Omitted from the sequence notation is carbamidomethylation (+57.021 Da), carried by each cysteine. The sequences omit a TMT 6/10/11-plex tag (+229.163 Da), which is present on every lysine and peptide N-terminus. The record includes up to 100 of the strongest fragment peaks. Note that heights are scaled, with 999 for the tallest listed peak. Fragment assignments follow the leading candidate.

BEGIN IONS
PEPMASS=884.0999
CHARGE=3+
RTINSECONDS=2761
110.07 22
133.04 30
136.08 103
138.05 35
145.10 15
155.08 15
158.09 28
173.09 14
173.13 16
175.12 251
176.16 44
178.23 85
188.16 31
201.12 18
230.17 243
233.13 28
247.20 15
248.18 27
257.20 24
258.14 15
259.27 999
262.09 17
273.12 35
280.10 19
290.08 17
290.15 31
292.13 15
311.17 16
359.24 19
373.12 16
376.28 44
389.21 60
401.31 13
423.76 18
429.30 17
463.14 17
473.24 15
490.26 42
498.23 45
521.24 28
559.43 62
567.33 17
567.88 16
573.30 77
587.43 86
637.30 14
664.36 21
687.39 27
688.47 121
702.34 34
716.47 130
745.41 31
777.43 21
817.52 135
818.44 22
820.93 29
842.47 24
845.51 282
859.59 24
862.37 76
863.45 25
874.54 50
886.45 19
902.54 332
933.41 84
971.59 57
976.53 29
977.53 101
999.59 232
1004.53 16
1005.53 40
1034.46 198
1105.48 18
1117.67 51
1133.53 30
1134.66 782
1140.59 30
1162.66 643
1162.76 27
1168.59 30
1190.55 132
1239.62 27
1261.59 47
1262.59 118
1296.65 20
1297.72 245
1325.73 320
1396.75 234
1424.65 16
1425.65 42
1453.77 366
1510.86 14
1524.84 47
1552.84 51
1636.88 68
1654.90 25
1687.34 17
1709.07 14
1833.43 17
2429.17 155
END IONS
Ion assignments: y1 +R at 175.12, y2 +D at 290.15, y3 +V at 389.21, y4 +T at 490.26, y5 +M(ox) at 637.30, b1 +K at 587.43, b2 +E at 716.47, b3 +E at 845.51, b4 +G at 902.54, b5 +P at 999.59, b6 +Y at 1162.66, b7 +Y at 1325.73, b8 +A at 1396.75, b9 +G at 1453.77, b10 +V at 1552.84, y1-NH3 at 158.09, y2-NH3 at 273.12, y4-NH3 at 473.24, y5-CH4SO at 573.30, y6-CH4SO at 702.34, y7-CH4SO at 862.37, y8-CH4SO at 933.41, y9-CH4SO at 1034.46, y10-CH4SO at 1133.53, y11-CH4SO at 1190.55, y12-CH4SO at 1261.59, y13-CH4SO at 1424.65, b11-H2O(2+) at 818.44, a1 at 559.43, a2 at 688.47, a3 at 817.52, a4 at 874.54, a5 at 971.59, a6 at 1134.66, a7 at 1297.72, a10 at 1524.84, internal TA-CO at 145.10, internal GP at 155.08, internal TA at 173.09, internal VT-CO at 173.13, internal VT at 201.12, internal GVT at 258.14, internal CE-CO at 262.09, internal CE at 290.08, internal YAG at 292.13, immonium C(cam) at 133.04, immonium Y at 136.08, tag ion at 230.17
Peptide: KEEGPYYAGVTACEM(ox)TVDR [high]
Modifications: oxidation on M15; Elemental formula: C108[13C]8H182N26[15N]2O38S2; Calculated mass: 2649.2820 Da; Precursor error: -1.6 ppm; Explained intensity: 69%; Bonds covered: 15 of 18; Protein match: Uncharacterized protein YwhD (ywhD, P70996); Species: Bacillus subtilis

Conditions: Material from Bacillus subtilis PY79 was analysed. Sample conditions: strain: PY79; material: mature spores; extract: high pH reversed-phase peptide fraction; fraction: 2. Protein digestion was performed with trypsin. The mass spectrometer was Orbitrap Fusion.